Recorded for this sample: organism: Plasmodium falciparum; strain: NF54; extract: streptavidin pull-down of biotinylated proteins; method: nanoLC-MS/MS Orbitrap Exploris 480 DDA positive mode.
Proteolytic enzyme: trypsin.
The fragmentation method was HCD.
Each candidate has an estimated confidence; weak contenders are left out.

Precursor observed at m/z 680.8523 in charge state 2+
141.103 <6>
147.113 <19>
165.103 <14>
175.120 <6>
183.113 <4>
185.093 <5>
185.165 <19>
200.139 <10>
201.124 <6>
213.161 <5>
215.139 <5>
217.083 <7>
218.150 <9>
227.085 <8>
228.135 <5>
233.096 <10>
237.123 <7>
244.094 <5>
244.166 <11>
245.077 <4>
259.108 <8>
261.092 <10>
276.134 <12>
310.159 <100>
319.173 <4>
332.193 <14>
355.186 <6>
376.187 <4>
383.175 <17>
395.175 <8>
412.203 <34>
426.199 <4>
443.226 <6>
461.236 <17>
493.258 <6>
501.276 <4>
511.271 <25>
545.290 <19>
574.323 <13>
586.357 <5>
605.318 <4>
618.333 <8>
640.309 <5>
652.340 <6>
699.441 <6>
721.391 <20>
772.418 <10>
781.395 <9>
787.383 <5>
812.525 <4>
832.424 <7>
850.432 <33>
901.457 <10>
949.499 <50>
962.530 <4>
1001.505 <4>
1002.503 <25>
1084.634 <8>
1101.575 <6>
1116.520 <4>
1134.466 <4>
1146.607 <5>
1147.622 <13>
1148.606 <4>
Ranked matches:
1) GK[+226.0776]VEFIENAK, probability 0.90
PTMs: biotinylation on K2
Molecular formula: C61H97N15O18S
Monoisotopic mass: 1359.6857 Da
Cleavages seen: 9 of 9
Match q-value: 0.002
Stretches of unproven order: none
Ion assignments: 147.11 y1, 200.14 y2-H2O, 201.12 y2-NH3, 218.15 y2, 332.19 y3, 376.19 internal-VEF, 395.18 b2-NH3, 412.20 b2, 443.23 y4-H2O, 461.24 y4, 493.26 b3-H2O, 511.27 b3, 574.32 y5, 640.31 b4, 652.34 y9^2, 721.39 y6, 787.38 b5, 832.42 y7-H2O, 850.43 y7, 949.50 y8